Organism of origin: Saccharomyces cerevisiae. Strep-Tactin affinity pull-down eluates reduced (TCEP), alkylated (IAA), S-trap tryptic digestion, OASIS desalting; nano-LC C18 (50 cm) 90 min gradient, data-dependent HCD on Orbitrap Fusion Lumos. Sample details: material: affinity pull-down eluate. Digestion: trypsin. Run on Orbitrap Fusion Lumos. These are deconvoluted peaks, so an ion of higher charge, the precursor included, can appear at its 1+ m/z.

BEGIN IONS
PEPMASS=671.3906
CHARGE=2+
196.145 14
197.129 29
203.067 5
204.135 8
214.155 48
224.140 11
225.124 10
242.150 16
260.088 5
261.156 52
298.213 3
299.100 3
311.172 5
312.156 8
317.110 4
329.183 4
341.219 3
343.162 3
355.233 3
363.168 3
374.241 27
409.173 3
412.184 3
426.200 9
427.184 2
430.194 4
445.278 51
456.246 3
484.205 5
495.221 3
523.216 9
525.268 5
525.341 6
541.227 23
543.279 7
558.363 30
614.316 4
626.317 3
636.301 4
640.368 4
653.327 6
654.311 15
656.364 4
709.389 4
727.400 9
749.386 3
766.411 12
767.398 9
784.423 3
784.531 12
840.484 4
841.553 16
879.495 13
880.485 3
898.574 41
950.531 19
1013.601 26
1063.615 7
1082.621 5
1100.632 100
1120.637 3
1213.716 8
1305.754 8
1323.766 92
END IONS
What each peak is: y2 = 204.135 | y3 = 261.156 | y4 = 374.241 | y5 = 445.278 | y6 = 558.363 | y8 = 784.531 | y9 = 841.553 | y10 = 898.574 | y11 = 1013.601 | y12 = 1100.632 | y13 = 1213.716 | b2 = 242.150 | b3 = 329.183 | b8 = 784.423 | y12-H2O = 1082.621 | b2-H2O = 224.140 | b2-NH3 = 225.124 | b3-H2O = 311.172 | b3-NH3 = 312.156 | b4-H2O = 426.200 | b4-NH3 = 427.184 | b5-NH3 = 484.205 | b6-NH3 = 541.227 | b7-H2O = 653.327 | b7-NH3 = 654.311 | b8-H2O = 766.411 | b8-NH3 = 767.398 | b9-H2O = 879.495 | b9-NH3 = 880.485 | b10-H2O = 950.531 | b11-H2O = 1063.615 | b12-H2O = 1120.637 | a2 = 214.155 | int SD = 203.067 | int SDG = 260.088 | int LIA = 298.213 | int SDGG = 317.110 | int GGLL = 341.219 | int DGGL = 343.162 | int IAIG = 355.233
Putative peptide: QLSDGGLLIAIGGK
ID confidence: 99%
Modifications: none
Chemical formula: C59H104N16O19
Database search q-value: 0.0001
From protein: Acetyl-CoA carboxylase (ACC1, Q00955)
Taxon: Saccharomyces cerevisiae